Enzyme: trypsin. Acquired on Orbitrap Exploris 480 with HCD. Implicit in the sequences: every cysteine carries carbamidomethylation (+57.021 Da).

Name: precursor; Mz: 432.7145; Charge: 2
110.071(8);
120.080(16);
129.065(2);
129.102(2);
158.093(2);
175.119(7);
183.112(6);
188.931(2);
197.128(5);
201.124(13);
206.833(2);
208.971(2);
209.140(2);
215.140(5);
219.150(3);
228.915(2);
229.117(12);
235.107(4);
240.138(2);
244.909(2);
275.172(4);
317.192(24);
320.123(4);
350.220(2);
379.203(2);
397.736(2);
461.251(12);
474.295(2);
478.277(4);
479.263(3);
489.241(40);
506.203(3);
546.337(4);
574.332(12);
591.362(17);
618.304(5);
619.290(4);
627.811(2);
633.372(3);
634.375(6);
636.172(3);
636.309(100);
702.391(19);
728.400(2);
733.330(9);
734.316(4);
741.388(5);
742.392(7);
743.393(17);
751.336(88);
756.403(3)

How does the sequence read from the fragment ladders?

The precursor at m/z 432.7145, charge 2+, has a neutral mass of 863.414 Da.

y series, reading in from the C-terminus, initial value water plus a proton (19.018):
y1 175.119: +156.101 = R
y3 317.192: +142.073 = tentatively A + A
y5 489.241: +172.049 = a mass that would fit D + G
y6 636.309: +147.068 = F
y7 751.336: +115.027 = D
MH+ minus the last y ion: 113.09 = L/I

Reading, N- to C-terminus: LDF(172.049 Da)(142.073 Da)R (unresolved stretches are given as masses). L is written for L/I.

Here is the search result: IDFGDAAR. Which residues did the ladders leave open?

GD weighs 172.048, for the gap of 172.049.
AA weighs 142.074, for the gap of 142.073.
Total: 863.414 Da calculated, 863.414 Da from the precursor.

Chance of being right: 99%
Assignments: 120.080 (immonium F) | 158.093 (y1-17) | 175.119 (y1) | 201.124 (a2) | 229.117 (b2) | 317.192 (y3) | 320.123 (internal DFG) | 489.241 (y5) | 618.304 (y6-18) | 636.309 (y6) | 733.330 (y7-18) | 734.316 (y7-17) | 751.336 (y7)